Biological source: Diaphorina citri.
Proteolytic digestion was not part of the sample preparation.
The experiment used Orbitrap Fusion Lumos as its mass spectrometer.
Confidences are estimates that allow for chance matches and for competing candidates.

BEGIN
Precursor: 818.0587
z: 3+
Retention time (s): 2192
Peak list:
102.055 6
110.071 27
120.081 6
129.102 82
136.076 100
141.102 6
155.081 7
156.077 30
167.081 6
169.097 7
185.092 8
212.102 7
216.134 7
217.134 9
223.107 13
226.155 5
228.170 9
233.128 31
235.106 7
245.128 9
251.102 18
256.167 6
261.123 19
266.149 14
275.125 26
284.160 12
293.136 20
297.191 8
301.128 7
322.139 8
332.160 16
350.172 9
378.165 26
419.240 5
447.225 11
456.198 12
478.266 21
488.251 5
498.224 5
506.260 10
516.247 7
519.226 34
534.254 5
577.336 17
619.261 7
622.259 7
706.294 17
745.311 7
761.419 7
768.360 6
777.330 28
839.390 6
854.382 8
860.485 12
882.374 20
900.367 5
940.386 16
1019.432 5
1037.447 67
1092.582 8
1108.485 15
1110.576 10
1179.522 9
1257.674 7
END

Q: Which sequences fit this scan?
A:
#1 VKSYVPSVYSYAAPYASYYHH, 0.99

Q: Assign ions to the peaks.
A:
  110.071 imm(H)
  136.076 imm(Y)
  141.102 int(AP-CO)
  156.077 y1
  167.081 int(PS-H2O)
  169.097 int(AP)
  185.092 int(PS)
  216.134 int(KS)
  223.107 int(SY-CO)
  228.170 b2
  233.128 int(PY-CO)
  235.106 int(YA)
  251.102 int(SY)
  261.123 int(PY)
  266.149 int(VPS-H2O)
  275.125 y2-H2O
  284.160 int(VPS)
  293.136 y2
  297.191 b3-H2O
  301.128 int(YH)
  322.139 int(SYA)
  332.160 int(APY)
  350.172 int(SYV)
  447.225 int(SYVP)
  456.198 y3
  478.266 b4
  519.226 y8²⁺
  534.254 int(PSVYS)
  577.336 b5
  619.261 y4
  706.294 y5
  761.419 b7
  777.330 y6
  860.485 b8
  940.386 y7
  1019.432 y8-H2O
  1037.447 y8
  1108.485 y9
  1110.576 b10
  1179.522 y10